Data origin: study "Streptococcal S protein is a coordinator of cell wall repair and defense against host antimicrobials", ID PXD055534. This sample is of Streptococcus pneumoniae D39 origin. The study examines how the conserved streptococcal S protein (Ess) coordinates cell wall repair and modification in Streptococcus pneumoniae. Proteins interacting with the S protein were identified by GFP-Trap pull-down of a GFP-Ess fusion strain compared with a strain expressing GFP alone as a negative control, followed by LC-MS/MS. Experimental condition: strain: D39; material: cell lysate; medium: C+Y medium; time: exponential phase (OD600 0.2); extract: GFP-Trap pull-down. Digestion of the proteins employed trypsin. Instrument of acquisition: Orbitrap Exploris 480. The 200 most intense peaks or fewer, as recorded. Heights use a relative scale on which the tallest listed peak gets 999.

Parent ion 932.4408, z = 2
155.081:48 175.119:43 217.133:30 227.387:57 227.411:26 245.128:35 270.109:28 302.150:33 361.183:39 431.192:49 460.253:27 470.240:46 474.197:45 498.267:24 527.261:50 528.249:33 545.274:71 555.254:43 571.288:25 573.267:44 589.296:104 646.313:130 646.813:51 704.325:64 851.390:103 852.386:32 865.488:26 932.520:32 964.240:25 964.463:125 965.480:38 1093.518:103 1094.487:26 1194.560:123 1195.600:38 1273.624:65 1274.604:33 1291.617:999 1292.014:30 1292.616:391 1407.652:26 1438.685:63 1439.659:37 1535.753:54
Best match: VGDGPFPTELFDEVGER
Confidence: 0.99
Other candidates: -
Modifications: none
Elemental formula: C83H122N20O29
Theoretical neutral mass: 1862.8687 Da
Explained intensity: 83%
Bond coverage: 12 of 16
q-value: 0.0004
From protein: Adenylosuccinate synthetase (purA, Q04N48)
Position in protein: 272-288
Protein's organism: Streptococcus pneumoniae
Annotated peaks:
- 155.081: int GP
- 175.119: y1
- 217.133: int PF-CO
- 245.128: int PF
- 270.109: int DGP
- 302.150: int GPF
- 361.183: y3
- 460.253: y4
- 545.274: a6
- 555.254: b6-H2O
- 571.288: y5-H2O
- 573.267: b6
- 589.296: y5
- 646.313: y11^2
- 646.813: y11^2 13C
- 704.325: y6
- 851.390: y7
- 852.386: y7 13C
- 964.463: y8
- 1093.518: y9
- 1194.560: y10
- 1273.624: y11-H2O
- 1274.604: y11-NH3
- 1291.617: y11
- 1292.616: y11 13C
- 1438.685: y12
- 1535.753: y13